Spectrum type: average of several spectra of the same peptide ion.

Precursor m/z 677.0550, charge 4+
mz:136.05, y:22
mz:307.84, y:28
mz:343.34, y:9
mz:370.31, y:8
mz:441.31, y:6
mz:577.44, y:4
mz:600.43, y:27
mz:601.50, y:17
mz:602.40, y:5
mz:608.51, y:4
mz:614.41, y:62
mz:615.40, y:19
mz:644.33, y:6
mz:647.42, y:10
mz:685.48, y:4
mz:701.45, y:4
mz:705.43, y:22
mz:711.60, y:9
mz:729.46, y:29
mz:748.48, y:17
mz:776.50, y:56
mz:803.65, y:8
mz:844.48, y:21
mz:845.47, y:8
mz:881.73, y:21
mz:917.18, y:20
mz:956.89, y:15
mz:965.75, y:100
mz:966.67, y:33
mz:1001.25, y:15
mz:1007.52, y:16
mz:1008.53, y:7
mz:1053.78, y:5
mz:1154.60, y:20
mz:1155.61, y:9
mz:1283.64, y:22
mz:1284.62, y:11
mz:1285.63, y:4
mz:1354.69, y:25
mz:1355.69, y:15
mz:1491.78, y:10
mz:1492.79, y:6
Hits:
* HVGGPPC[Carbamidomethyl]APAGVNHAEFYDEC[Carbamidomethyl]APPR 0.99
Mods: carbamidomethylation on C7 and carbamidomethylation on C21
Molecular formula: C117H169N35O36S2
Monoisotopic mass: 2704.1911 Da
Share of listed intensity explained: 66%
Order not fixed by the main ion series: H1-C7, G11-V12, C21-R25
What each peak is: 136.05 is Imm-Y; 600.43 is y5; 644.33 is y17^3+; 705.43 is b7; 729.46 is y6; 748.48 is a8; 776.50 is b8 or b16^2+; 803.65 is y13^2+; 844.48 is y7; 881.73 is y15^2+; 917.18 is y16^2+; 965.75 is y17^2+; 1001.25 is y18^2+; 1007.52 is y8; 1008.53 is y8 iso1; 1053.78 is b20^2+; 1154.60 is y9; 1155.61 is y9 iso1; 1283.64 is y10; 1354.69 is y11; 1355.69 is y11 iso1; 1491.78 is y12; 1492.79 is y12 iso1

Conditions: Sample source (organism): Zea mays. Dissociation method: HCD. Expect fragment mass errors of up to 0.5 m/z.